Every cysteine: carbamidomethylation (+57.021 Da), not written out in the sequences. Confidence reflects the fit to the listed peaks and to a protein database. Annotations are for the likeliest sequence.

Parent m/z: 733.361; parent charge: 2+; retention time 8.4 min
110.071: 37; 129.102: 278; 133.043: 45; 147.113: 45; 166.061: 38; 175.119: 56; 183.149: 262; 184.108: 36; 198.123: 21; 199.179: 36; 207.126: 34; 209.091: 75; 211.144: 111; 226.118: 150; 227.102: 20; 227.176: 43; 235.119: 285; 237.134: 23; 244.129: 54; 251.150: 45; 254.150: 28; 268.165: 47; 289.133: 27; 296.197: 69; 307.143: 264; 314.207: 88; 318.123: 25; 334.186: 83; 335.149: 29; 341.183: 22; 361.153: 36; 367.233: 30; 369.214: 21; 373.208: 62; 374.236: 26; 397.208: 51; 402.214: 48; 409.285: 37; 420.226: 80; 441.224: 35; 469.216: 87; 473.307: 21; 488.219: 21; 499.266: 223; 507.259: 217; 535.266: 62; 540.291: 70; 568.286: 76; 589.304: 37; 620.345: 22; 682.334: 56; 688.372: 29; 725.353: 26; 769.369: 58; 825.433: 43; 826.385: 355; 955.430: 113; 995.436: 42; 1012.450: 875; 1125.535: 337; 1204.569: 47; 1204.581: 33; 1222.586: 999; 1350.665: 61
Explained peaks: y11 at 1222.586, y9 at 1012.450, y7 at 826.385, y10 at 1125.535, internal-PL-CO at 183.149, b2-H2O at 226.118, y8 at 955.430, internal-PL at 211.144, y8-H2O++ at 469.216, y4 at 535.266, y6 at 769.369, y1 at 175.119, y5 at 682.334, b2 at 244.129, internal-PLGE at 397.208, internal-PLG at 268.165, immonium C(cam) at 133.043, internal-SIC at 361.153, y11-H2O at 1204.581, y2 at 335.149, y2-NH3 at 318.123, b3 at 341.183, b2-NH3 at 227.102
Proposed sequence: DKPLGEGSFSICR
Assignment confidence: 99%
Also possible: nothing close
Modifications: only the fixed ones
Formula: C62H100N18O21S
Monoisotopic mass: 1464.7031 Da
Matched intensity: 58%
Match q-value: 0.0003
Order not fixed by the main ion series: D1-K2, S10-I11

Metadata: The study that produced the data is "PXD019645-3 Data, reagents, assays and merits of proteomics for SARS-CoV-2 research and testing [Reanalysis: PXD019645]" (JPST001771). Sample conditions: material: cells. Protease: trypsin. Recorded on Orbitrap Fusion Lumos.